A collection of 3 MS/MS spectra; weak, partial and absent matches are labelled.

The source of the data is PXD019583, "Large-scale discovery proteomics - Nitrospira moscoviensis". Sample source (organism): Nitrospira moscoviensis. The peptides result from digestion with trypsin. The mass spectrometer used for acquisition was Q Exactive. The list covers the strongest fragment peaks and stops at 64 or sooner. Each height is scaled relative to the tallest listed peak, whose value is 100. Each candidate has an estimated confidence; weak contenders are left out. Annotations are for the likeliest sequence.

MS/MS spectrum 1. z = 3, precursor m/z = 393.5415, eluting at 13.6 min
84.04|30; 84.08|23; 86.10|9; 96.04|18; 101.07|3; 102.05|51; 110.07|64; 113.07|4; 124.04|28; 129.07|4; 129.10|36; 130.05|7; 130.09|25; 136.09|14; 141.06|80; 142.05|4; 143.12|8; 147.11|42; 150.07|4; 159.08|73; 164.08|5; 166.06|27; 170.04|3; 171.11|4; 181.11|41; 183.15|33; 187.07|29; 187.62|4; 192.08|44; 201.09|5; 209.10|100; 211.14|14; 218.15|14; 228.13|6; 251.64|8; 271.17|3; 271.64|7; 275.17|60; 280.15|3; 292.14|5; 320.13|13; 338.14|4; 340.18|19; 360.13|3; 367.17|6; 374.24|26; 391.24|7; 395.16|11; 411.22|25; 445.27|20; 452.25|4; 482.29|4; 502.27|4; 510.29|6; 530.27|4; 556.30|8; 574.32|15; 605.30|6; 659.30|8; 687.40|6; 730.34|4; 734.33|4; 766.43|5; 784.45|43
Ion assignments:
159.08,a2
110.07,imm H
275.17,y3
102.05,imm E
784.45,y8
147.11,y1
129.10,y1-H2O
84.04,imm E-H2O
187.07,b2
374.24,y4
411.22,PIEA internal
130.09,y1-NH3
84.08,imm K-NH3
445.27,y5
340.18,PIE internal
574.32,y6
218.15,y2
320.13,EAH-H2O internal
395.16,b4
86.10,imm L/I
556.30,y6-H2O
510.29,PIEAV internal
367.17,a4
687.40,y7
605.30,b6
228.13,AVG internal
766.43,y8-H2O
338.14,EAH internal
452.25,y9-H2O^2
187.62,y4^2
Hits:
1) GEAHPIEAVGAK [0.99]
Theoretical neutral mass: 1177.6091 Da
Precursor mass error: -5.5 ppm
Neutral mass: 1177.603 Da

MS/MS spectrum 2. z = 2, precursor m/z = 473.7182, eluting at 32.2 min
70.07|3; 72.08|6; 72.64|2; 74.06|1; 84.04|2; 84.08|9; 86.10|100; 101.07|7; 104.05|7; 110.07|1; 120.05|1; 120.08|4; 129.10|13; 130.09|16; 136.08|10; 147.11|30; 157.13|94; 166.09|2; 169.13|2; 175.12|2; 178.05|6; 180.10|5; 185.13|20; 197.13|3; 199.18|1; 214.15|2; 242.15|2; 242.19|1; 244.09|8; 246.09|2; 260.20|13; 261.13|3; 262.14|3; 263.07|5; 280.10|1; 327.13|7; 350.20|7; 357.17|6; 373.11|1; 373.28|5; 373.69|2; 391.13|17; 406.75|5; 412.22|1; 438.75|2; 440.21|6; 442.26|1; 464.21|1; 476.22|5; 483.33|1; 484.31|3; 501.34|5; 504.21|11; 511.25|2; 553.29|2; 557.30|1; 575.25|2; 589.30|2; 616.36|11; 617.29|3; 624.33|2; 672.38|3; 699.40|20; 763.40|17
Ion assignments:
86.10,imm L/I
147.11,y1
130.09,y1-NH3
129.10,y1-H2O
136.08,imm Y
84.08,imm K-NH3
104.05,imm M
262.14,y2
246.09,b2
Hits:
1) MNIYYDK [0.80]
Neutral mass: 945.422 Da
Further peaks fit a co-eluting peptide: ALM[Oxidation]DQIIK [z=2] - b2 185.13, y2 260.20, y3 373.28, y4 501.34, b5 575.25, y5 616.36, y6 763.40

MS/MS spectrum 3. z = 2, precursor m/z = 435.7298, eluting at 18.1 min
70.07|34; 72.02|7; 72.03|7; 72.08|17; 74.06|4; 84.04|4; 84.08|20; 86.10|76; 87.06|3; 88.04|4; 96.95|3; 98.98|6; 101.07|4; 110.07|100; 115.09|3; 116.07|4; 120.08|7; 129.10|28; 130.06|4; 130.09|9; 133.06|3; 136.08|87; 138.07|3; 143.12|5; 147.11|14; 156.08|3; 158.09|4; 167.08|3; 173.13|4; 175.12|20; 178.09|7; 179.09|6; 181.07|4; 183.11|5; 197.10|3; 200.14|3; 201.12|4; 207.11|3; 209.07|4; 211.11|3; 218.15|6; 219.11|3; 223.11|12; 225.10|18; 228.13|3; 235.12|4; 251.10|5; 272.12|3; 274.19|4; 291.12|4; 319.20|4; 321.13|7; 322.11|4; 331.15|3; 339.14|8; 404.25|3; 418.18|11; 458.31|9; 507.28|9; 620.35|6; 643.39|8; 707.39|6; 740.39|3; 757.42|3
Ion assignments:
136.08,imm Y
86.10,imm L/I
129.10,y1-H2O
84.08,imm K-NH3
147.11,y1
223.11,a2
507.28,y5
130.09,y1-NH3
218.15,y2
707.39,y7
620.35,y6
251.10,b2
319.20,y3
201.12,y2-NH3
74.06,imm T
200.14,y2-H2O
Hits:
1) YSISTTAK [0.99]
Theoretical neutral mass: 869.4494 Da
Precursor mass error: -5.0 ppm
Neutral mass: 869.445 Da